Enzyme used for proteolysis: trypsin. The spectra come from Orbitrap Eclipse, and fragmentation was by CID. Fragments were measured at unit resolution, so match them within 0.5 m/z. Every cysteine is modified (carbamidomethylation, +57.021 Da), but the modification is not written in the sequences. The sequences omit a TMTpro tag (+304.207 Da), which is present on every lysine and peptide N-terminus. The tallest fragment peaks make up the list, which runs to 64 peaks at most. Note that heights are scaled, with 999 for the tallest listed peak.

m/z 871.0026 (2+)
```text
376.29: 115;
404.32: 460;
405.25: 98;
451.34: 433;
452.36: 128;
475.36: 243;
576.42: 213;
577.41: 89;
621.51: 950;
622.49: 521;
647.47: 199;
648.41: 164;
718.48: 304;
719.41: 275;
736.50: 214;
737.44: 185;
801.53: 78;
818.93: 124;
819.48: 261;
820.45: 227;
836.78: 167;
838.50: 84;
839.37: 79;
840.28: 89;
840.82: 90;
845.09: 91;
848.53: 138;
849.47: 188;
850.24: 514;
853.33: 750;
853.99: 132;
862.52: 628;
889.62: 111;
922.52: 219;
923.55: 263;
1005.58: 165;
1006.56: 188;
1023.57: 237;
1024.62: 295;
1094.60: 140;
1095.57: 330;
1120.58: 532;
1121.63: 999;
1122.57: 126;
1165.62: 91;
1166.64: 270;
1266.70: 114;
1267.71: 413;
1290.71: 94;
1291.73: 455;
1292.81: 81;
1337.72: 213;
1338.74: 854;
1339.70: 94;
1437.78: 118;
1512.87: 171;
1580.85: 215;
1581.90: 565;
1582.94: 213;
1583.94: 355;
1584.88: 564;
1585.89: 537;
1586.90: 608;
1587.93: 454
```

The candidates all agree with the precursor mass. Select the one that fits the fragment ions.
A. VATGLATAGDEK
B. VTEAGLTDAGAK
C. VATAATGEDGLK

Choice C (VATAATGEDGLK).

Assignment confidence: very high
Fragment assignments: 376.29 -> a1; 404.32 -> b1; 405.25 -> b1 isotope; 451.34 -> y1; 452.36 -> y1 isotope; 475.36 -> b2; 576.42 -> b3; 577.41 -> b3 isotope; 621.51 -> y3; 647.47 -> b4; 718.48 -> b5; 736.50 -> y4; 801.53 -> b6-H2O; 819.48 -> b6; 848.53 -> y5-NH3 or a7; 922.52 -> y6; 1005.58 -> b8; 1006.56 -> y7-NH3; 1023.57 -> y7; 1094.60 -> y8; 1120.58 -> b9; 1165.62 -> y9; 1266.70 -> y10; 1290.71 -> b11; 1337.72 -> y11